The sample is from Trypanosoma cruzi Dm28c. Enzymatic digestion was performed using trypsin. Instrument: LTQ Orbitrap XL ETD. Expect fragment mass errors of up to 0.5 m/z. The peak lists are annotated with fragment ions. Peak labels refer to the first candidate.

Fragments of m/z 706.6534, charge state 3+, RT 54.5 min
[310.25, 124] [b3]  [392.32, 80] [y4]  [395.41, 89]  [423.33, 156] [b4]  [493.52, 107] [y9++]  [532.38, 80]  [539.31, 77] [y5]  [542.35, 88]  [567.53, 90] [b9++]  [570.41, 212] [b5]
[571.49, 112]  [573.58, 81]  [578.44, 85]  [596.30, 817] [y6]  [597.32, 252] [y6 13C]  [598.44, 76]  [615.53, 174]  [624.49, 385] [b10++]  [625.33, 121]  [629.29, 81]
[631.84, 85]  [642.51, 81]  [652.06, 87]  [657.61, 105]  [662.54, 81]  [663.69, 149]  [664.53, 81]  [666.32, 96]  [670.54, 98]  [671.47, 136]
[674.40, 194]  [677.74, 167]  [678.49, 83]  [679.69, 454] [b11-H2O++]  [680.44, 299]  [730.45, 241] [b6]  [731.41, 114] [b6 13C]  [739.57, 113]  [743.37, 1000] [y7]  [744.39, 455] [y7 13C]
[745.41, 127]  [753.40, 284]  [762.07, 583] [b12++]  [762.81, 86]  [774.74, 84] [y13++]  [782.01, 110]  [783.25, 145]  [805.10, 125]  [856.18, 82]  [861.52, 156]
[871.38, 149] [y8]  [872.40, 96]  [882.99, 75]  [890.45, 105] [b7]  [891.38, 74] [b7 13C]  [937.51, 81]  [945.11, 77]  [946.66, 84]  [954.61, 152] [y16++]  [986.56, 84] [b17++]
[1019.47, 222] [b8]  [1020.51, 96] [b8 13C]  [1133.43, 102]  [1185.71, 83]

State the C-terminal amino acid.
Lysine, written K.

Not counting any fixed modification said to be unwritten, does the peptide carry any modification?
Yes. What should be reported: carbamidomethylation on C6, carbamidomethylation on C7 and oxidation on M14.

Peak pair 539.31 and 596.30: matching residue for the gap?
A residue mass of 57.02, that of glycine (G), matches the observed gap of 56.99.

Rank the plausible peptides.
IPVIFC(cam)C(cam)ENNQFGM(ox)GTSK
Confidence: 99%

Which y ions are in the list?
y4, y5, y6, y7, y8, y9, y13 and y16.